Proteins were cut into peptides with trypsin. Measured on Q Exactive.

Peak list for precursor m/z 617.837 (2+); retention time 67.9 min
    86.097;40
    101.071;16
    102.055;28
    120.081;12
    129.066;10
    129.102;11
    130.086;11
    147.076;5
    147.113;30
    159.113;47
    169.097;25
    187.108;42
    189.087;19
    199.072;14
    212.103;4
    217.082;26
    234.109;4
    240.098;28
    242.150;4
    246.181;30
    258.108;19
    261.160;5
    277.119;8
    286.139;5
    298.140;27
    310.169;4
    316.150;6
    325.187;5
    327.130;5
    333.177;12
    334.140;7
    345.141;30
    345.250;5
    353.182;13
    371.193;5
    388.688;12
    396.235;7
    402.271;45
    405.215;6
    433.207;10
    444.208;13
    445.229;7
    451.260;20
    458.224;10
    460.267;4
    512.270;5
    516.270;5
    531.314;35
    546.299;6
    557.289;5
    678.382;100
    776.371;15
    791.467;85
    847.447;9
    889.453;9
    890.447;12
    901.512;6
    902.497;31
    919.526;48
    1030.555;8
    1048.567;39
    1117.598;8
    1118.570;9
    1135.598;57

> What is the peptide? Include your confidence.
VSEQLFEGVVK
Assignment confidence: 0.99

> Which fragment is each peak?
imm. L/I (86.097) | imm. Q (101.071) | imm. E (102.055) | imm. F (120.081) | y1-H2O (129.102) | y1-NH3 (130.086) | y1 (147.113) | a2 (159.113) | b2-H2O (169.097) | b2 (187.108) | SE-CO internal (189.087) | SE-H2O internal (199.072) | SE internal (217.082) | EQ-H2O internal (240.098) | QL internal (242.150) | y2 (246.181) | EQ internal (258.108) | LF internal (261.160) | FE internal (277.119) | EGV internal (286.139) | b3-H2O (298.140) | b3 (316.150) | SEQ-H2O internal (327.130) | FEG internal (334.140) | SEQ internal (345.141) | y3 (345.250) | EQL-H2O internal (353.182) | EQL internal (371.193) | y7 2+ (396.235) | y4 (402.271) | FEGV internal (433.207) | b4 (444.208) | y8-H2O 2+ (451.260) | SEQL internal (458.224) | y8 2+ (460.267) | y9-NH3 2+ (516.270) | y5 (531.314) | b5 (557.289) | y6 (678.382) | y7 (791.467) | y8-H2O (901.512) | y8-NH3 (902.497) | y8 (919.526) | y9-H2O (1030.555) | y9 (1048.567) | y10-H2O (1117.598) | y10-NH3 (1118.570) | y10 (1135.598)

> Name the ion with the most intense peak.
The peak at m/z 678.382 comes from y6, that is, the last 6 residues (FEGVVK), charge 1+.

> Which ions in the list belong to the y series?
y1, y2, y3, y4, y5, y6, y7, y8, y9 and y10.